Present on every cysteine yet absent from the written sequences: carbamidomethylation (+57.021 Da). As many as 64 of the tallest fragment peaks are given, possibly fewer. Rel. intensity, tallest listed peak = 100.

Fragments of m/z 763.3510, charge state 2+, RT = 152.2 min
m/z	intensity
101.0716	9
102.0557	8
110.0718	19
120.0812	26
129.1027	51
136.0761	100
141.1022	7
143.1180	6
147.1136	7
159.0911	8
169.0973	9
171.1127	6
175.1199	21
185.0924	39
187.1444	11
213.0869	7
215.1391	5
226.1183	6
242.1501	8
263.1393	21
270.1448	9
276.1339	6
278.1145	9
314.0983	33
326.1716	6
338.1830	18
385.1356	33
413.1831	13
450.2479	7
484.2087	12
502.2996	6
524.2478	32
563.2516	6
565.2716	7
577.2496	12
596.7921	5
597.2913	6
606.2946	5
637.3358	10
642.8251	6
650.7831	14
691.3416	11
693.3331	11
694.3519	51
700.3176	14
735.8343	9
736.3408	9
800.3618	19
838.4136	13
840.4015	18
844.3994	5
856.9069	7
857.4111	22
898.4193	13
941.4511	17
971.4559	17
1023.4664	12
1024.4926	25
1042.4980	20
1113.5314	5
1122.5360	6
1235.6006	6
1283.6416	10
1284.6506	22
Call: (pyro)-QGFPATTFQDFQR (prob. 90%)
Calculated monoisotopic mass: 1524.6997 Da; Intensity explained: 20%; Backbone bonds with an ion: 8 of 12; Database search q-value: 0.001; Observed mass: 1524.687 Da; Order not fixed by the main ion series: Q1-P4, F11-Q12
Assignments:
101.0716	9	immonium Q
102.0557	8	?
110.0718	19	?
120.0812	26	immonium F
129.1027	51	?
136.0761	100	?
141.1022	7	?
143.1180	6	?
147.1136	7	?
159.0911	8	?
169.0973	9	?
171.1127	6	?
175.1199	21	y(1)
185.0924	39	?
187.1444	11	?
213.0869	7	?
215.1391	5	?
226.1183	6	?
242.1501	8	?
263.1393	21	?
270.1448	9	?
276.1339	6	?
278.1145	9	?
314.0983	33	?
326.1716	6	?
338.1830	18	?
385.1356	33	?
413.1831	13	b(4)
450.2479	7	y(3)
484.2087	12	?
502.2996	6	?
524.2478	32	?
563.2516	6	?
565.2716	7	y(4)
577.2496	12	?
596.7921	5	y(10)-H2O(2+)
597.2913	6	y(10)-H2O(2+) iso1
606.2946	5	?
637.3358	10	?
642.8251	6	?
650.7831	14	?
691.3416	11	?
693.3331	11	y(5)
694.3519	51	?
700.3176	14	?
735.8343	9	?
736.3408	9	?
800.3618	19	?
838.4136	13	?
840.4015	18	y(6)
844.3994	5	?
856.9069	7	?
857.4111	22	?
898.4193	13	?
941.4511	17	y(7)
971.4559	17	?
1023.4664	12	?
1024.4926	25	y(8)-H2O
1042.4980	20	y(8)
1113.5314	5	y(9)
1122.5360	6	?
1235.6006	6	?
1283.6416	10	?
1284.6506	22	?

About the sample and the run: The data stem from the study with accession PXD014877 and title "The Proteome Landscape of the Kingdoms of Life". Sample details: organism: Gallus gallus; fraction: high-pH fraction 7. Protein cleavage by trypsin. Data were collected with HCD fragmentation on Q Exactive.